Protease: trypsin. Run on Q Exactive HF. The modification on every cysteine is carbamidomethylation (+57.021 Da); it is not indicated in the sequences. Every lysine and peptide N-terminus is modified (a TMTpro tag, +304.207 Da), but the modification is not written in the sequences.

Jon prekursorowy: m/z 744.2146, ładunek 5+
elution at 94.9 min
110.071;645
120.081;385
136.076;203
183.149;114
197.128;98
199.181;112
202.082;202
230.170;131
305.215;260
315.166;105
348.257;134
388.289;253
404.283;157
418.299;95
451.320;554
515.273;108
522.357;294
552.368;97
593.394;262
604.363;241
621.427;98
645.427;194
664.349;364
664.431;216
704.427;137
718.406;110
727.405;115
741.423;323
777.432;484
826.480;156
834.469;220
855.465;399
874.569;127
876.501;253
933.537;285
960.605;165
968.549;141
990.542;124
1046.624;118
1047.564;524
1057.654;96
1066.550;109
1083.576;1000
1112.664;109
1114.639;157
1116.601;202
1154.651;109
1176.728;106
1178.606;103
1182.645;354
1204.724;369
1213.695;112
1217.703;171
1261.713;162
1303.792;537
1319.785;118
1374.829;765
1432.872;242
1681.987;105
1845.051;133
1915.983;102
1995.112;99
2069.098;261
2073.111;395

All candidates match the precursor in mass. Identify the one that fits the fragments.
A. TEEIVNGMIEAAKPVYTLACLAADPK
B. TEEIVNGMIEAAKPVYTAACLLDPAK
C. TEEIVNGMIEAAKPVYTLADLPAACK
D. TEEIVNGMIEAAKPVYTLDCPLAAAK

The answer is TEEIVNGMIEAAKPVYTLDCPLAAAK, option D. Match counts for b and y ions: 9 for A, 11 for B, 9 for C and 13 for D.

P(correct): 0.99
Peaks accounted for: 136.076: imm Y, 305.215: whole tag, 451.320: y1, 522.357: y2, 593.394: y3, 664.349: b3, 664.431: y4, 704.427: internal-EAAK, 777.432: b4, 874.569: y6, 876.501: b5, 990.542: b6, 1047.564: b7, 1178.606: b8, 1213.695: y17^2, 1261.713: y18-17^2, 1995.112: b13